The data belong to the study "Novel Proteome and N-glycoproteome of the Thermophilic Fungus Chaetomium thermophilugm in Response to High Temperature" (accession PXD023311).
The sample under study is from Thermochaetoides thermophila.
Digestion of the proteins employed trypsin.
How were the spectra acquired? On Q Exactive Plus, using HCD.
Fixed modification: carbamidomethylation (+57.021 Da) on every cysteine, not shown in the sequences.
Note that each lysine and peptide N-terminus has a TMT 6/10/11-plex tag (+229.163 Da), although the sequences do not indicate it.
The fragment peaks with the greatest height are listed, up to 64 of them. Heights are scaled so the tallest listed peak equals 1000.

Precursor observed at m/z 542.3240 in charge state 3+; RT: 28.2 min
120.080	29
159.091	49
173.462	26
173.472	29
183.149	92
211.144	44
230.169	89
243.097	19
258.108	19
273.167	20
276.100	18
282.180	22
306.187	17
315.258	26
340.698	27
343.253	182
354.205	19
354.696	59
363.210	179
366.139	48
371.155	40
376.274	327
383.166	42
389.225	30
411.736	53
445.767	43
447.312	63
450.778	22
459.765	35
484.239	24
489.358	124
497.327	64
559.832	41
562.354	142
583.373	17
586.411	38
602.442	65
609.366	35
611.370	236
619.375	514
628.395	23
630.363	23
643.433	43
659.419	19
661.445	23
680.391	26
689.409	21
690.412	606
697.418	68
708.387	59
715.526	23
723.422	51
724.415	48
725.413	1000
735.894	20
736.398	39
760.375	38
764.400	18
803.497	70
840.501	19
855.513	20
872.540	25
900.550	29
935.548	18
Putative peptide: LPGNNPLAGWK
Certainty: near certain
Mods: only the fixed ones
Elemental formula: C70[13C]8H123N17[15N]2O18
Error: -0.1 ppm
Explained intensity: 71%
Bond coverage: 9 of 10
Source protein: DUF1996 domain-containing protein (CTHT_0027450, G0S751)
Taxon: Chaetomium thermophilum
Residues whose order the peaks leave open: P2-G3
Annotated peaks: imm. W = 159.091, int. PL-CO = 183.149, int. PL = 211.144, intact tag = 230.169, y2-NH3++ = 273.167, int. PLA = 282.180, a1 = 315.258, b1 = 343.253, y1 = 376.274, int. PGNN = 383.166, y6++ = 450.778, b3 = 497.327, y2 = 562.354, a4 = 583.373, b4 = 611.370, y3 = 619.375, y4 = 690.412, a5 = 697.418, b5-NH3 = 708.387, b5 = 725.413, y5 = 803.497, y6 = 900.550, b7 = 935.548